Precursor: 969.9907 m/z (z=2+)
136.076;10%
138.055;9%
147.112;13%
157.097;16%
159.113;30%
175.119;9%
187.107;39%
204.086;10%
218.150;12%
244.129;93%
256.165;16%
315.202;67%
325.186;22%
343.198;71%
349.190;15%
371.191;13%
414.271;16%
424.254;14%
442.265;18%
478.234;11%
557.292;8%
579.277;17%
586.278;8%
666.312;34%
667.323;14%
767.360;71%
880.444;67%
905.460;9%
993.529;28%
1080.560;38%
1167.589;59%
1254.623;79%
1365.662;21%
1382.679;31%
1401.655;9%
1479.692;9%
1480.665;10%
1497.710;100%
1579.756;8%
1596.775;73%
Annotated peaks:
147.112,y1
157.097,internal VG
159.113,a2
187.107,b2
218.150,y2
244.129,b3
256.165,internal VGV
315.202,a4
325.186,b4-H2O
343.198,b4
349.190,y3
371.191,internal GVVD
414.271,a5
424.254,b5-H2O
442.265,b5
478.234,y4
557.292,b6
579.277,y5
666.312,y6
767.360,y7
880.444,y8
993.529,y9
1080.560,y10
1167.589,y11
1254.623,y12
1365.662,y13-NH3
1382.679,y13
1479.692,y14-H2O
1497.710,y14
1579.756,y15-NH3
1596.775,y15
Assignment: SVGVVDQSSSIITSTEMAK
ID confidence: very strong
Mods: none; Theoretical neutral mass: 1937.9616 Da; Explained intensity: 93%; Bonds covered: 17 of 18; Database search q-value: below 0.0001; Measured neutral mass: 1937.967 Da

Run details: In terms of species, the sample is from Nasonia vitripennis. Proteolysis was carried out with trypsin. Data were collected on Q Exactive HF.